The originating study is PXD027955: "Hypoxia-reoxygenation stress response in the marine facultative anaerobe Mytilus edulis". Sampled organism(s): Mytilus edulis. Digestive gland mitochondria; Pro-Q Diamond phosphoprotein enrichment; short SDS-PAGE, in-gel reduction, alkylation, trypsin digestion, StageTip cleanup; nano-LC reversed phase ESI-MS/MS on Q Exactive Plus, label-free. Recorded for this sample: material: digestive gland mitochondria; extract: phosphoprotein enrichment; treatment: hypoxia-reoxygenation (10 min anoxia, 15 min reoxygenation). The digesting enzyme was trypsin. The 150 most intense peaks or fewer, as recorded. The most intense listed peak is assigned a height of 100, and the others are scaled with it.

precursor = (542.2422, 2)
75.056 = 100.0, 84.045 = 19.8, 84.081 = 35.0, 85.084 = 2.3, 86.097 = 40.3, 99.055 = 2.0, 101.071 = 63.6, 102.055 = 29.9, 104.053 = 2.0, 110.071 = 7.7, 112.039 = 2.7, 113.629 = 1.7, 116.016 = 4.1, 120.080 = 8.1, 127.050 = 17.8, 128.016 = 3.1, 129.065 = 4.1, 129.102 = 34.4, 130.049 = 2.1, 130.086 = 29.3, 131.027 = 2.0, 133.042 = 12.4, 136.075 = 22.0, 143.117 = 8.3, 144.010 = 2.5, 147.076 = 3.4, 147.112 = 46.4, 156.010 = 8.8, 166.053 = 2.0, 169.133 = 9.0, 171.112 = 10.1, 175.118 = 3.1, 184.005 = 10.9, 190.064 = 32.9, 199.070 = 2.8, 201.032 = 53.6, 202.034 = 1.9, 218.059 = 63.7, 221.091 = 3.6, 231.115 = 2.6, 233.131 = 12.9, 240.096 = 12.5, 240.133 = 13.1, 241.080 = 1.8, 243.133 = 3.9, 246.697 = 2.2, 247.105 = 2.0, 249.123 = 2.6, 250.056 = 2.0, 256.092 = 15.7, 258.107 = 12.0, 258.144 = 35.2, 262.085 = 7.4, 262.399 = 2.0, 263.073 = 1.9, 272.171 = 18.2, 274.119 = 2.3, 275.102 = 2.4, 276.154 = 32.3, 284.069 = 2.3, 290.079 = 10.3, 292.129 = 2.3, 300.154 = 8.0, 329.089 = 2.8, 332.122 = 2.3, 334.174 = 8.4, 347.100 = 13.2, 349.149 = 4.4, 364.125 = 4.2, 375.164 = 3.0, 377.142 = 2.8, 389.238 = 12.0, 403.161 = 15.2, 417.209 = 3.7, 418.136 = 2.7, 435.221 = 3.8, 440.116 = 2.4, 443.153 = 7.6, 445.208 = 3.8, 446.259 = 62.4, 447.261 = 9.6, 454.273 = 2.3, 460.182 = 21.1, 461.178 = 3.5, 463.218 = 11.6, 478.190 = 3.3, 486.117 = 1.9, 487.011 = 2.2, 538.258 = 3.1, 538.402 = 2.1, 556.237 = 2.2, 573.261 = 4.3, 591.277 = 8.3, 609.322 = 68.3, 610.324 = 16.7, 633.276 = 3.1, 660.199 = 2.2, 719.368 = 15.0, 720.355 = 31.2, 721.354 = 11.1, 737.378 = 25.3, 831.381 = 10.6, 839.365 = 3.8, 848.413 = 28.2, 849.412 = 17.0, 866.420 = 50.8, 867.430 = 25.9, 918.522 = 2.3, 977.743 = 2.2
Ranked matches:
1) GC(+57.02)EQYGLEK | very high
Modified residues: carbamidomethylation on C2 | Precursor mass error: -0.4 ppm | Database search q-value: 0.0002
Labelled peaks:
84.05 → imm. E-H2O
84.08 → imm. K-NH3
85.08 → imm. K-NH3 isotope
86.10 → imm. L/I
101.07 → imm. Q
102.06 → imm. E
129.10 → y1-H2O
130.09 → y1-NH3
133.04 → imm. C(cam)
136.08 → imm. Y
143.12 → internal GL-CO
147.11 → y1
171.11 → internal GL
190.06 → a2
218.06 → b2
221.09 → internal YG
240.10 → internal EQ-H2O
243.13 → internal LE
258.11 → internal EQ
258.14 → y2-H2O
262.09 → internal C(+57.02)E-CO
276.15 → y2
290.08 → internal C(+57.02)E
292.13 → internal QY
300.15 → internal GLE
329.09 → b3-H2O
334.17 → internal YGL
347.10 → b3
349.15 → internal QYG
389.24 → y3
418.14 → internal C(+57.02)EQ
446.26 → y4
447.26 → y4 isotope
463.22 → internal YGLE
478.19 → internal EQYG
609.32 → y5
610.32 → y5 isotope
719.37 → y6-H2O
720.36 → y6-NH3
721.35 → y6-NH3 isotope
737.38 → y6
848.41 → y7-H2O
849.41 → y7-H2O isotope
866.42 → y7
867.43 → y7 isotope